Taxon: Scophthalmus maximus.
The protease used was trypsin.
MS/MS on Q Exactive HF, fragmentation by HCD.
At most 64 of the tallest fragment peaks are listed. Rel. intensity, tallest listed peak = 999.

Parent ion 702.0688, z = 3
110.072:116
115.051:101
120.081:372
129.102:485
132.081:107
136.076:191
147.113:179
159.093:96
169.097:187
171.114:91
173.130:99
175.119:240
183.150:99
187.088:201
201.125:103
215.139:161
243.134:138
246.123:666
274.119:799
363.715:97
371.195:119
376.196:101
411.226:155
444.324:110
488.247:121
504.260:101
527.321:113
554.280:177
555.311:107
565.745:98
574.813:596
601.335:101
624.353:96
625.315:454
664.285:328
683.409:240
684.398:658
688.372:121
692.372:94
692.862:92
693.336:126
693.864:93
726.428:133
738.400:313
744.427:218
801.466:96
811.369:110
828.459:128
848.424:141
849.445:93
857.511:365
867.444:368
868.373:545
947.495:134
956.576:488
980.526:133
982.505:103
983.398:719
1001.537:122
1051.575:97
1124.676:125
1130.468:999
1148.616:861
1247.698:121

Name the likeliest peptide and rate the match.
- KISTVQSIVPALEIANQHR | 99%

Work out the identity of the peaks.
175.119: y1; 554.280: y4; 625.315: y5; 738.400: y6; 867.444: y7; 980.526: y8; 1051.575: y9; 1148.616: y10; 574.813: y10++; 1247.698: y11; 624.353: y11++; 744.427: b7; 857.511: b8; 956.576: b9; 527.321: b10++; 1124.676: b11; 849.445: y7-H2O; 363.715: b7-H2O++; 411.226: int PALE; 110.072: imm H
Likely co-fragmented peptide: SWFDGFC[Carbamidomethyl]QSNR, 2+, precursor 702.29. Ions: 274.119: b2; 376.196: y3; 664.285: y5; 868.373: y7; 983.398: y8; 1130.468: y9